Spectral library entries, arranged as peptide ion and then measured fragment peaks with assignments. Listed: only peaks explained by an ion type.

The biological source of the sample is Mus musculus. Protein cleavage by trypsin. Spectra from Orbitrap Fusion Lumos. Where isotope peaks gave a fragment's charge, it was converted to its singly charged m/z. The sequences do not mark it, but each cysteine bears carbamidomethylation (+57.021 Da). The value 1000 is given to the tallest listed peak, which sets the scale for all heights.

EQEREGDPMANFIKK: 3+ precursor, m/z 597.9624
147.113  291 y1, 258.107  151 b2, 272.125  145 b4++, 275.208  223 y2, 462.198  185 b8-H2O++, 591.957  469 precursor-H2O+++, 649.408  182 y5, 720.443  375 y6, 767.894  180 y13++, 826.335  933 b7-H2O
844.343  950 b7, 948.536  1000 y8
Posterior probability: 0.99

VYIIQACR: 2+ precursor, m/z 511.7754
136.076  282 imm(Y), 158.093  32 y1-NH3, 175.119  178 y1, 235.144  553 a2, 263.139  591 b2, 318.121  22 y2-NH3, 335.150  23 y2, 376.223  97 b3, 406.187  123 y3, 516.234  27 y4-H2O
517.218  67 y4-NH3, 534.245  465 y4, 647.330  730 y5, 760.412  1000 y6, 923.476  218 y7
Posterior probability: 0.99

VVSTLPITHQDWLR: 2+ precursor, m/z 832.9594
171.148  43 a2, 175.118  16 y1, 199.143  60 b2, 244.092  22 QD internal, 268.165  12 b3-H2O, 286.177  11 b3, 369.213  98 b4-H2O, 387.223  26 b4, 401.238  33 VSTL internal, 472.312  20 a5
474.283  48 y3, 478.240  16 y7++, 482.297  21 b5-H2O, 500.308  15 b5, 589.309  12 y4, 717.366  21 y5, 854.425  50 y6, 955.472  79 y7, 1068.557  35 y8, 1148.590  22 y9-NH3
1165.609  1000 y9, 1278.691  87 y10, 1379.751  20 y11, 1466.771  158 y12, 1565.847  18 y13
Posterior probability: 0.99